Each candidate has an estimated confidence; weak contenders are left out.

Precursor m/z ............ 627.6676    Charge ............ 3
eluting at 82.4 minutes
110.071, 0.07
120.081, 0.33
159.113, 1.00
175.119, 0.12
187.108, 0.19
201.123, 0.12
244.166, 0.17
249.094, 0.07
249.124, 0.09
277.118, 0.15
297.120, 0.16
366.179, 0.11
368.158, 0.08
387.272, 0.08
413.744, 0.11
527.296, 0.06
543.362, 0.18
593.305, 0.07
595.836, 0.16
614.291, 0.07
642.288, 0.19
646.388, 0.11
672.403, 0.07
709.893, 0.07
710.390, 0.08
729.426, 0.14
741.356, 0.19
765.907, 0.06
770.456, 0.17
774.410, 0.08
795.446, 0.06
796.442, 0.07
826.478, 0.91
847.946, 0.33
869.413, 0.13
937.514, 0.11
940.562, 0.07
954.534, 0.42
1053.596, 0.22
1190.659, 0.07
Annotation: y1 +R = 175.119 | y3 +IV = 387.272 | y5 +GV = 543.362 | y6 +E = 672.403 | y7 +G = 729.426 | y8 +P = 826.478 | y8++ = 413.744 | y9 +Q = 954.534 | y10 +V = 1053.596 | y11 +H = 1190.659 | y11++ = 595.836 | y13++ +VE = 709.893 | y14++ +E = 774.410 | y15++ +F = 847.946 | b2 +SV = 187.108 | y9-NH3 = 937.514 | y14-NH3++ = 765.907 | a2 = 159.113 | FE-CO internal = 249.124 | FE internal = 277.118 | VEH internal = 366.179 | H immonium = 110.071 | F immonium = 120.081 | y13++ isotope = 710.390
Match: SVFEVEHVQPGEGVIVR, probability 99%
PTMs: none; Molecular formula: C84H133N23O26; Calculated mass: 1879.9792 Da; Precursor error: +0.9 ppm; Bonds covered: 12 of 16; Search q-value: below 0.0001; Source protein: Uncharacterized protein (Rv0613c, I6Y897); Protein's organism: Mycobacterium tuberculosis; Neutral mass: 1879.981 Da; Stretches of unproven order: S1-V2, V5-E6, G13-V14, I15-V16

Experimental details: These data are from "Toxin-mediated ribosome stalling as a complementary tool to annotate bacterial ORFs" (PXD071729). Sample origin: Mycobacterium tuberculosis H37Rv. Protease: trypsin. These spectra were measured on Orbitrap Eclipse.